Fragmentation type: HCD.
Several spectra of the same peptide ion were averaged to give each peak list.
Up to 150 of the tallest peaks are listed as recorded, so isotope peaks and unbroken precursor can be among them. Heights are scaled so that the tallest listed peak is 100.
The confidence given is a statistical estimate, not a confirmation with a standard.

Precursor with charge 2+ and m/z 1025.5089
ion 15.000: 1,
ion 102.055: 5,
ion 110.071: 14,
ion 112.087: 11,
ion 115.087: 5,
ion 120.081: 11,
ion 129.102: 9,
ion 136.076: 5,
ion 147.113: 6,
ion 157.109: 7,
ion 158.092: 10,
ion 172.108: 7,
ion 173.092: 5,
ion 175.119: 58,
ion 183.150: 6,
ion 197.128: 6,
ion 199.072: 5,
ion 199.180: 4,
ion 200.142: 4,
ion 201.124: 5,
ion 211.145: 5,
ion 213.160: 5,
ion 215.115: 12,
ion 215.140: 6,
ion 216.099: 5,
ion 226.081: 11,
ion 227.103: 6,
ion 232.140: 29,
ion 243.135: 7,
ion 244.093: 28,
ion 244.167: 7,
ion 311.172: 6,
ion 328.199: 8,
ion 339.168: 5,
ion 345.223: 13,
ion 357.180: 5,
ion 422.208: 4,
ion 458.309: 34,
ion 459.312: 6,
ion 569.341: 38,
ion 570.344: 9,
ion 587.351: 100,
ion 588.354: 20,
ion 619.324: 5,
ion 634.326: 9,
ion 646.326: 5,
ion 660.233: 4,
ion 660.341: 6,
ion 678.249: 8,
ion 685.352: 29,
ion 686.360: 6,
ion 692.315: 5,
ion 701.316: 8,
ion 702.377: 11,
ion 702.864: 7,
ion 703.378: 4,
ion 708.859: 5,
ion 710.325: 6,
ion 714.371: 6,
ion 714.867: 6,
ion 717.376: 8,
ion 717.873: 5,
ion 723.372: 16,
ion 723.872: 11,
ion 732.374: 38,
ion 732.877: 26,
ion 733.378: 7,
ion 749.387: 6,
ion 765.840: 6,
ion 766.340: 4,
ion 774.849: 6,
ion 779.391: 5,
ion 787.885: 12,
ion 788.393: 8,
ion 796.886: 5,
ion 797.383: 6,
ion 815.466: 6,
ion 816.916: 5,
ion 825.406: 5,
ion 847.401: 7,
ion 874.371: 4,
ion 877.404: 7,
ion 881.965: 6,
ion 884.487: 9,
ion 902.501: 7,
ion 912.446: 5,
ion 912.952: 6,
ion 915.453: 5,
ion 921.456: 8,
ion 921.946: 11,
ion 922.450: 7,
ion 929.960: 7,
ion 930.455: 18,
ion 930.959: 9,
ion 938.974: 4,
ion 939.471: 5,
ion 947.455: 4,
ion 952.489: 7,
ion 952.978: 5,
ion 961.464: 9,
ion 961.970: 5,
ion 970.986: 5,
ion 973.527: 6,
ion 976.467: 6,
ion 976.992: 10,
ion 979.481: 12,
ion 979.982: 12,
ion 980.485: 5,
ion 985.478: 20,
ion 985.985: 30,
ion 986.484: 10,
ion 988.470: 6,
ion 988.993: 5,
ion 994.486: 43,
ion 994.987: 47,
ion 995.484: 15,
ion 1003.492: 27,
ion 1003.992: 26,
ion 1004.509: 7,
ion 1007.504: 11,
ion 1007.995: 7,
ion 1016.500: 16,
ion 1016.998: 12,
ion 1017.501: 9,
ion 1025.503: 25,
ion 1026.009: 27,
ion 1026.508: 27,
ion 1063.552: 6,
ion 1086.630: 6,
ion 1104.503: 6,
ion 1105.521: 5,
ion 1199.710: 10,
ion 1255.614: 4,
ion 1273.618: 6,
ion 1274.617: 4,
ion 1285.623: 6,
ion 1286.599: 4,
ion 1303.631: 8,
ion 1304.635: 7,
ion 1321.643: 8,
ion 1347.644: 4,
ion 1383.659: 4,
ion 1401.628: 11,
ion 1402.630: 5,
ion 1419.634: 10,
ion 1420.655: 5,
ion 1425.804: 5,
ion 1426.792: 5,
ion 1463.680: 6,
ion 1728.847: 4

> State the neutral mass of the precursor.
Neutral mass = 2 × (m/z − 1.00728) = 2049.003 Da.

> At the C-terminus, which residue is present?
Arginine, i.e. R.

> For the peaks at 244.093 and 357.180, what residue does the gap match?
gap=113.087; residue=leucine or isoleucine (L/I); residue mass=113.084

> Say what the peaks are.
a1 102.06, imm. R-NH3 112.09, y1-H2O 157.11, y1-NH3 158.09, y1 175.12, int IT-H2O 197.13, int SL 201.12, y2-NH3 215.12, int IT 215.14, a2 216.10, b2-H2O 226.08, int EP 227.10, y2 232.14, int EL 243.14, b2 244.09, y3-NH3 328.20, b3-H2O 339.17, y3 345.22, b3 357.18, y4 458.31, y4 13C 459.31, y5-H2O 569.34, y5-H2O 13C 570.34, y5 587.35, y5 13C 588.35, y6-NH3 685.35, y6-NH3 13C 686.36, y6 702.38, y6 13C 703.38, y13-H2O 2+ 723.37, y13-H2O 2+ 13C 723.87, y13 2+ 732.37, y13 2+ 13C 732.88, y13 2+ 13C2 733.38, y14-H2O 2+ 787.89, y14-H2O 2+ 13C 788.39, y14 2+ 796.89, y14 2+ 13C 797.38, y7 815.47, y15 2+ 847.40, y8-H2O 884.49, y8 902.50, y17-NH3 2+ 952.49, y17-NH3 2+ 13C 952.98, y9 973.53, p-H2O 2+ 1016.50, p-H2O 2+ 13C 1017.00, p-H2O 2+ 13C2 1017.50, p 2+ 1025.50, p 2+ 13C 1026.01, p 2+ 13C2 1026.51, y10 1086.63, y11 1199.71, b13 1463.68

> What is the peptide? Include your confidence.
{"ENITEPEILASLDELIGR with a potassium ion in place of a proton (+37.956 Da); the site is not settled": "99%"}